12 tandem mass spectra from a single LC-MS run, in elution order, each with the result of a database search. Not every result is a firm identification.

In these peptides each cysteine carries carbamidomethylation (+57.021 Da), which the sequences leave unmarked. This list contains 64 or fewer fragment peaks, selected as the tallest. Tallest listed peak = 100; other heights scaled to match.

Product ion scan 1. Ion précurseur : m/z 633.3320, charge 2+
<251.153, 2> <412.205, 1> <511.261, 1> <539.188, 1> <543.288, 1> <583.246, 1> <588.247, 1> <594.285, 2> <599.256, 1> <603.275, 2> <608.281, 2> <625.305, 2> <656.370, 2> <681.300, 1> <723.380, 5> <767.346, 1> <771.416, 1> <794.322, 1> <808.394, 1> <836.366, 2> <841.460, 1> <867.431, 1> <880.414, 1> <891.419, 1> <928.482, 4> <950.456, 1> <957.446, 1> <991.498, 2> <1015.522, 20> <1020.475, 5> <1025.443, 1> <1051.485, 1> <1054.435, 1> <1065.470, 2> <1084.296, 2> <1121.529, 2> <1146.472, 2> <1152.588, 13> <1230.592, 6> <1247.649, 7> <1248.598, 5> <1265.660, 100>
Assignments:
mz,ion
543.29,y5
656.37,y6 +L
841.46,y8 +AN
928.48,y9 +S
1015.52,y10 +S
1152.59,y11 +H
251.15,b2 +LH
723.38,b7
1265.66,prec
Candidates: {"LHSSANLPSPSR": 0.90}

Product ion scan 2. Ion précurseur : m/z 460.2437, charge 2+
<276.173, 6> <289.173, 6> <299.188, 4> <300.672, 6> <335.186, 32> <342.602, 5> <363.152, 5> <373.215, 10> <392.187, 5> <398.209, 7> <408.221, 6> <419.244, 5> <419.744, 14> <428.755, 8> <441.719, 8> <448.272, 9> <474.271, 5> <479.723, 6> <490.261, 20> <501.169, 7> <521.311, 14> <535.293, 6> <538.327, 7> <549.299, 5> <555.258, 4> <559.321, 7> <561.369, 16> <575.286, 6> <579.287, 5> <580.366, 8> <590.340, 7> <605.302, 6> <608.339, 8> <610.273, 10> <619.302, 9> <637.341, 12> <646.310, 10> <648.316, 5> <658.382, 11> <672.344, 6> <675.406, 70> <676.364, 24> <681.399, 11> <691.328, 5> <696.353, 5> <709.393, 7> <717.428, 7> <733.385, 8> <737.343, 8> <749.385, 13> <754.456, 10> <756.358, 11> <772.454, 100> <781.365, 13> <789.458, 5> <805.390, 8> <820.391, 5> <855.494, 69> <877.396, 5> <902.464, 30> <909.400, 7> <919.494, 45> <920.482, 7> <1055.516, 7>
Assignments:
mz,ion
335.19,y3 +STK
448.27,y4 +L
561.37,y5 +L
675.41,y6 +N
772.45,y7 +P
672.34,b6
658.38,y6-NH3
754.46,y7-H2O
408.22,b4-CH4SO
521.31,b5-CH4SO
608.34,b6-CH4SO
709.39,b7-CH4SO
756.36,b7-NH3
919.49,prec
Candidates: {"M[Oxidation]PNLLSTK": 0.80}

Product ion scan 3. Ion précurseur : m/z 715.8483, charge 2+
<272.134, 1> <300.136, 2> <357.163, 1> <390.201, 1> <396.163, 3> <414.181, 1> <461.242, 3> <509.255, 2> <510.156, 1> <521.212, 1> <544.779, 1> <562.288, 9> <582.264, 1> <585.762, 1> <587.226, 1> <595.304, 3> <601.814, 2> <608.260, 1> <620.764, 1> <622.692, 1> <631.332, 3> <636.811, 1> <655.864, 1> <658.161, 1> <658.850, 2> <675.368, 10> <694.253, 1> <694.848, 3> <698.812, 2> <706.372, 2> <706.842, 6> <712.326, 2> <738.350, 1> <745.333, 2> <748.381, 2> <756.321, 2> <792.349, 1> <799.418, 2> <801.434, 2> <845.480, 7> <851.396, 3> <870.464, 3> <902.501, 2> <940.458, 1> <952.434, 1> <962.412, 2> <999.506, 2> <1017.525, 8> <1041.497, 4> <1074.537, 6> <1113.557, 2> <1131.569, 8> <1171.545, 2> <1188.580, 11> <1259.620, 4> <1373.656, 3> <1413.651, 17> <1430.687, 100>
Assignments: none made
Candidates: unidentified

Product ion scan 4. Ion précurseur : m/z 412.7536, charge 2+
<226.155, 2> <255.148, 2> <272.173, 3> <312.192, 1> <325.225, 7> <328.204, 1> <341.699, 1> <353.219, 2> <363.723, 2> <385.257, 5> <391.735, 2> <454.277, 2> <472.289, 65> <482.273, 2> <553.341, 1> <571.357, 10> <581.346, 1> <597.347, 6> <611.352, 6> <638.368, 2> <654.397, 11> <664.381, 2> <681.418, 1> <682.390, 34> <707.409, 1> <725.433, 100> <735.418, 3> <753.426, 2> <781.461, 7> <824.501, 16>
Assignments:
mz,ion
272.17,y2 +PR
385.26,y3 +I
472.29,y4 +S
353.22,b3 +[Gln->pyro-Glu]-QIK
553.34,b5 +SI
255.15,y2-NH3
454.28,y4-H2O
325.23,a3
824.50,prec
Candidates: {"[Gln->pyro-Glu]-QIKSIPR": 0.35}

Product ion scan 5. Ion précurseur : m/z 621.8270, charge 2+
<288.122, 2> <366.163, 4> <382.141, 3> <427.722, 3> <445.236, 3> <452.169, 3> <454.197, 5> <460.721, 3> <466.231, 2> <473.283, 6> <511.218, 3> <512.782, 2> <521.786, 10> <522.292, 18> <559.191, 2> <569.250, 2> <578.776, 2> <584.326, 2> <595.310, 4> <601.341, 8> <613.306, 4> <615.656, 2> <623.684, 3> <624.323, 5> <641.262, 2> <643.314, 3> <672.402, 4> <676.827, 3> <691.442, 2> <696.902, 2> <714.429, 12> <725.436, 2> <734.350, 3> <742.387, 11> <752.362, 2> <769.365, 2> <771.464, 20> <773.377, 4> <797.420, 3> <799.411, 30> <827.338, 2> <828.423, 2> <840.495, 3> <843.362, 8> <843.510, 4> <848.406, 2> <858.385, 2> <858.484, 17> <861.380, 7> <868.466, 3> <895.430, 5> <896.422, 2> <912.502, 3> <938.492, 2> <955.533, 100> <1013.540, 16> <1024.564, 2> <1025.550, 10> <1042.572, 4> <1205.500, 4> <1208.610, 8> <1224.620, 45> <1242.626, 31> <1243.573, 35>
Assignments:
mz,ion
473.28,y4
601.34,y5 +Q
714.43,y6 +L
858.48,y8 +SG
955.53,y9 +P
1042.57,y10 +S
521.79,y10++
288.12,b3 +EAS
584.33,y5-NH3
938.49,y9-NH3
1024.56,y10-H2O
1025.55,y10-NH3
512.78,y10-H2O++
454.20,b5-H2O
511.22,b6-H2O
752.36,b8-H2O
613.31,prec-NH3++
Candidates: {"EASPSGLQQLGR": 0.95}

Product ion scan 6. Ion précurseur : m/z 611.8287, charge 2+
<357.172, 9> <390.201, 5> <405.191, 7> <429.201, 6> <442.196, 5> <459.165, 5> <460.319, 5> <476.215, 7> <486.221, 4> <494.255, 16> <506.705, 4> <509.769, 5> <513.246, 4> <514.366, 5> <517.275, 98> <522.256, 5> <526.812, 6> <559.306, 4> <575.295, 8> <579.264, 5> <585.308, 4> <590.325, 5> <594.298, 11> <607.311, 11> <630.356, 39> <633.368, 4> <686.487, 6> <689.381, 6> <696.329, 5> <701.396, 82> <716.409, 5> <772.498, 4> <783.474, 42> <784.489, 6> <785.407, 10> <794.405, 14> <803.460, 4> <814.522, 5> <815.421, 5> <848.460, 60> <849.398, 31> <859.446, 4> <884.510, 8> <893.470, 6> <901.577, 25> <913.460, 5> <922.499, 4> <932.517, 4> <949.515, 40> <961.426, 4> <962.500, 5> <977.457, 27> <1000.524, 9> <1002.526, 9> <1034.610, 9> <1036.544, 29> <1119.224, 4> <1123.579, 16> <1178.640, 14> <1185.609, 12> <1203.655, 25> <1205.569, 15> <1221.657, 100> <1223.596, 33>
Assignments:
mz,ion
517.28,y5
630.36,y6 +L
701.40,y7 +A
848.46,y8 +F
949.52,y9 +T
1036.54,y10 +S
1123.58,y11 +S
522.26,b5
509.77,y10-H2O++
357.17,b4-H2O
Candidates: {"VSSTFALPGTSR": 0.98}

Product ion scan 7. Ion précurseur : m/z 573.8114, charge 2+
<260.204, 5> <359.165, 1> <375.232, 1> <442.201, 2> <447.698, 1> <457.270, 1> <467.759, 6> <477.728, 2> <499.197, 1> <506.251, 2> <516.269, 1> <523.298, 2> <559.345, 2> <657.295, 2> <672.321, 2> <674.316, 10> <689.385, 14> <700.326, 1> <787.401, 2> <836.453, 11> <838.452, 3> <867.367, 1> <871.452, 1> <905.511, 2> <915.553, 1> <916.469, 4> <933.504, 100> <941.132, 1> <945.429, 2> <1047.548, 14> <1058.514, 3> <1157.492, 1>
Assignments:
mz,ion
689.39,y6
836.45,y7 +F
933.50,y8 +P
1047.55,y9 +N
457.27,y4-NH3
916.47,y8-NH3
674.32,internal PFNTVD
Candidates: {"VNPFNTVDIK": 0.90}

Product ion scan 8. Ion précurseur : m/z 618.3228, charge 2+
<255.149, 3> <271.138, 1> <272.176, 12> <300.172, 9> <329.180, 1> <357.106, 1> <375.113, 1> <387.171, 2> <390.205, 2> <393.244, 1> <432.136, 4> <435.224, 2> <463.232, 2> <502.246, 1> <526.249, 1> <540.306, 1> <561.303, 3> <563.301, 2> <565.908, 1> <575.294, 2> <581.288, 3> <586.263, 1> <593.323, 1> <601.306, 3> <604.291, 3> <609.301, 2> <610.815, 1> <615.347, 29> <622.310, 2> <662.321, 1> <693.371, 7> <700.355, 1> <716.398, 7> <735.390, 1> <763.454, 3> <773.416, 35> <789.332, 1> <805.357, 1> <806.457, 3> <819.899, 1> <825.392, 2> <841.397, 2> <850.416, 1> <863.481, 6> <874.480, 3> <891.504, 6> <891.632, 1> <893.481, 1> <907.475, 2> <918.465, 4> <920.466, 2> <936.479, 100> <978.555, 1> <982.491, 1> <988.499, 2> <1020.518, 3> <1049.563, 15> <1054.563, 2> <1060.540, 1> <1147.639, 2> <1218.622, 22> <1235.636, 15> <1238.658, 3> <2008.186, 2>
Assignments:
mz,ion
615.35,y5
716.40,y6 +T
773.42,y7 +G
936.48,y8 +Y
1049.56,y9 +L
300.17,b2 +WL
463.23,b3 +Y
918.47,y8-H2O
502.25,b4-H2O
272.18,a2
1235.64,prec
435.22,internal LYGT
Candidates: {"WLYGTPTLER": 0.95}

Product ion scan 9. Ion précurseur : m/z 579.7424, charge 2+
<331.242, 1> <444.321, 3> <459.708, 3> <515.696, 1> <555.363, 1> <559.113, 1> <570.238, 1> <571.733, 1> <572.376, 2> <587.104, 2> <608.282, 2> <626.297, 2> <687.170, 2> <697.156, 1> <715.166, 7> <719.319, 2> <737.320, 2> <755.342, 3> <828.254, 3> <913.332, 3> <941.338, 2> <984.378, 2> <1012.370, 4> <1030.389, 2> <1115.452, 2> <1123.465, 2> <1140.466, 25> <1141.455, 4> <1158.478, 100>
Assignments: none made
Candidates: unassigned

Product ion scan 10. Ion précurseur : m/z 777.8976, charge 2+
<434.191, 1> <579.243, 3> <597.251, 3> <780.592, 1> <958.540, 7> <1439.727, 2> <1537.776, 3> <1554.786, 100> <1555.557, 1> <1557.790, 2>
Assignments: none made
Candidates: no peptide assigned

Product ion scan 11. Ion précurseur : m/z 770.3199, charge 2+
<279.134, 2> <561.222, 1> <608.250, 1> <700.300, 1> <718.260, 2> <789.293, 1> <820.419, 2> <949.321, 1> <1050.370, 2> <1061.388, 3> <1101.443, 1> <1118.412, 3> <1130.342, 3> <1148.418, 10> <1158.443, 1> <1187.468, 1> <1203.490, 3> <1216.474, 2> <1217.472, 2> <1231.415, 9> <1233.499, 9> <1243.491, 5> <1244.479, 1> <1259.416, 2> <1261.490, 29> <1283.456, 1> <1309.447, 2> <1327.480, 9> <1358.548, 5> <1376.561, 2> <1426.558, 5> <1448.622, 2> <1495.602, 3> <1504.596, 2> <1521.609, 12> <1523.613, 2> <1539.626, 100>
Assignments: none made
Candidates: no confident match

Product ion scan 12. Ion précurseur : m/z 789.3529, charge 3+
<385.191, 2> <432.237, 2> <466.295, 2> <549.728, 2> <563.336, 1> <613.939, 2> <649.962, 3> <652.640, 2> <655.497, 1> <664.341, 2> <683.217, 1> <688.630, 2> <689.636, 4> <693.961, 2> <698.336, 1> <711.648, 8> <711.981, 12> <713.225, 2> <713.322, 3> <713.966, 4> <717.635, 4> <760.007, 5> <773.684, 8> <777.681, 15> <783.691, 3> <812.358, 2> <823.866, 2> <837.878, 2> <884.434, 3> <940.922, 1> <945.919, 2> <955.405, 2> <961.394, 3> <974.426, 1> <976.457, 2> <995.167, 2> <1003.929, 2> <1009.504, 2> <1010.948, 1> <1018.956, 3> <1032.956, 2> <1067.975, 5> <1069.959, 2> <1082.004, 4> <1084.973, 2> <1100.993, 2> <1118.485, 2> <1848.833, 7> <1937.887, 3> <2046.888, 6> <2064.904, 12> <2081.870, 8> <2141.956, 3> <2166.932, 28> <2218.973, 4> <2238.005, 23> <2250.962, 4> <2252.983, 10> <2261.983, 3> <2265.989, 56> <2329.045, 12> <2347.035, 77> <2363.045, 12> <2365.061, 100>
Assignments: none made
Candidates: unassigned

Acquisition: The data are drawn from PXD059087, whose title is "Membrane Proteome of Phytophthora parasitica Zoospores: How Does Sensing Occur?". Sample organism: Phytophthora nicotianae. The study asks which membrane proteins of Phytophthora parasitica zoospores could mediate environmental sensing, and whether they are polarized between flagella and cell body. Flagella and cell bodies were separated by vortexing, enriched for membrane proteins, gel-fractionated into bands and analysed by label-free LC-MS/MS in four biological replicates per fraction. Sample conditions: material: zoospore cell body membrane fraction; time: zoospore stage; medium: V8 liquid medium, then 2% water agar for 7 days, zoospores released in water; extract: membrane-enriched (Mem-PER), SDS-PAGE gel band in-gel tryptic digest. Proteolysis was carried out with trypsin. Which instrument? timsTOF Pro.